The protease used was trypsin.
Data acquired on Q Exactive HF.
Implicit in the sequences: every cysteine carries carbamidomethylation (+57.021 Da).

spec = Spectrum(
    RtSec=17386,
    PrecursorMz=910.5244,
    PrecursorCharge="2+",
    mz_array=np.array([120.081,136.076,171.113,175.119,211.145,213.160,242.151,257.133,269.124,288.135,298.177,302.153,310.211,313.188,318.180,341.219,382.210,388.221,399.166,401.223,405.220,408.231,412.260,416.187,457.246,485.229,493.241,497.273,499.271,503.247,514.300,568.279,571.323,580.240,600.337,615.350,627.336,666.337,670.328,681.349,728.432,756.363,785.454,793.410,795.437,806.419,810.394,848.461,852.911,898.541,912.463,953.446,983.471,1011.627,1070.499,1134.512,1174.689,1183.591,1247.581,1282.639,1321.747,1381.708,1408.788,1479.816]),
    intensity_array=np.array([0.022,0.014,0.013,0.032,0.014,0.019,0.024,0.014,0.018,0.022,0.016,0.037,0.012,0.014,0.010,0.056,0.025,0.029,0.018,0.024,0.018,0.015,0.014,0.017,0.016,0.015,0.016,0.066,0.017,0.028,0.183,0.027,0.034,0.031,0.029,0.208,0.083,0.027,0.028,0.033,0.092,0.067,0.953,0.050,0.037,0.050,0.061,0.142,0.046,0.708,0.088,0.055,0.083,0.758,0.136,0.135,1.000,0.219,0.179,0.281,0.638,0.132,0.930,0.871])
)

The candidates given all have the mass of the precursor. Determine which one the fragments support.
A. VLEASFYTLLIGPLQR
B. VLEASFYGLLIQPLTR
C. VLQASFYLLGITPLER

Answer: C

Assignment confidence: 99%
Annotated peaks: 120.081 is immonium F | 136.076 is immonium Y | 175.119 is y1 | 211.145 is internal-PL | 213.160 is b2 | 242.151 is internal-LQ | 313.188 is internal-LQA | 341.219 is b3 | 412.260 is b4 | 497.273 is y4-NH3 | 514.300 is y4 | 615.350 is y5 | 728.432 is y6 | 785.454 is y7 | 795.437 is y14-H2O++ | 898.541 is y8 | 1011.627 is y9 | 1174.689 is y10 | 1321.747 is y11 | 1408.788 is y12 | 1479.816 is y13
Looks chimeric with: GLMVITGSESPIVVVLSGSM[Oxidation]EPAFHR (3+, m/z 910.47): 171.113 is b2 | 302.153 is b3 | 401.223 is b4 | 627.336 is y5 | 1247.581 is y11